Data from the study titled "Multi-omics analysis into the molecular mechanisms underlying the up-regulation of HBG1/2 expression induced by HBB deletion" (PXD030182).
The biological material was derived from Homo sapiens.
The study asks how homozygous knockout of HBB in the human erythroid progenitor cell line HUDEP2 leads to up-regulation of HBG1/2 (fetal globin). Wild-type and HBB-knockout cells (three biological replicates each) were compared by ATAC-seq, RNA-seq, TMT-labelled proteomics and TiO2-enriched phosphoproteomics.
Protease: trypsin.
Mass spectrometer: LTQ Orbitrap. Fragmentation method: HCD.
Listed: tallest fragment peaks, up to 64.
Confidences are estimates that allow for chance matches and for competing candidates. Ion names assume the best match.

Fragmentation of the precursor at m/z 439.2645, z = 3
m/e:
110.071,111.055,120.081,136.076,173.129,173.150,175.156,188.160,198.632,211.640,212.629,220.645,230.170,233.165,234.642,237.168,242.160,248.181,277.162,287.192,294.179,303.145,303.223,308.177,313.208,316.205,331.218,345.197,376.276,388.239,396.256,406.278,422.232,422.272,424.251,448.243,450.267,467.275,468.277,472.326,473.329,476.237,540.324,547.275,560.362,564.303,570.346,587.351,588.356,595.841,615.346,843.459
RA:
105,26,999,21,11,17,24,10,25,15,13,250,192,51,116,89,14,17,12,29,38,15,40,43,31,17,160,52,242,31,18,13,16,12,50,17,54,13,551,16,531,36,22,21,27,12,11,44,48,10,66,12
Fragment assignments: 376.276 y1 +K(+229.16) | 473.329 y2 +P | 237.168 y2++ | 588.356 y3 +D | 331.218 b1 +(+229.16)-T | 468.277 b2 +H | 234.642 b2++ | 615.346 b3 +F | 308.177 b3++ | 843.459 b5 +LD | 422.232 b5++ | 570.346 y3-H2O | 450.267 b2-H2O | 303.223 a1 | 587.351 a3 | 110.071 imm. H | 120.081 imm. F | 230.170 tag ion
Top candidate: (+229.16)-THFLDPK(+229.16) 0.99
Formula: C56[13C]8H100N12[15N]2O15
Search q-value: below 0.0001
Protein match: Acyl-coenzyme A thioesterase THEM4 (THEM4, Q5T1C6)
Protein positions: 92-98
Neutral mass: 1314.772 Da
Stretches of unproven order: none